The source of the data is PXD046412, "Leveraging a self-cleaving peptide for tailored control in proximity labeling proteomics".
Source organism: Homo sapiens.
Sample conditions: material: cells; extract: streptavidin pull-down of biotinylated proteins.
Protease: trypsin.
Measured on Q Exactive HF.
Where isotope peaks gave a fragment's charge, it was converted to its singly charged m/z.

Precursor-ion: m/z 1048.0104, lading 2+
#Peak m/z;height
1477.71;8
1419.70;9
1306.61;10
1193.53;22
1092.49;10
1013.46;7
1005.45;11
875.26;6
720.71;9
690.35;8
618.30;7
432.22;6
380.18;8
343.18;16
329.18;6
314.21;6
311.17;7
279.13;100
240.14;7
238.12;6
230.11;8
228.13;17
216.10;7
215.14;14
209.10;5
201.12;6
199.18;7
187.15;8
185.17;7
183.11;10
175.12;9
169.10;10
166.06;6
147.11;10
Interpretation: LTDLFAQLTDEATDEEKR
Estimated confidence: strong, 90%
Molecular formula: C89H143N23O35; Monoisotopic mass: 2094.0117 Da; Share of listed intensity explained: 18%; Bonds covered: 5 of 17; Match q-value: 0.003; Source protein: Serine/threonine-protein phosphatase 4 regulatory subunit 3A (PPP4R3A, Q6IN85); Residues: 311-328; Precursor neutral mass: 2094.006 Da; Cleavage: one end was not made by the enzyme
Identified fragments:
175.12  y1
1193.53  y10
1306.61  y11
215.14  b2
1419.70  b13
187.15  a2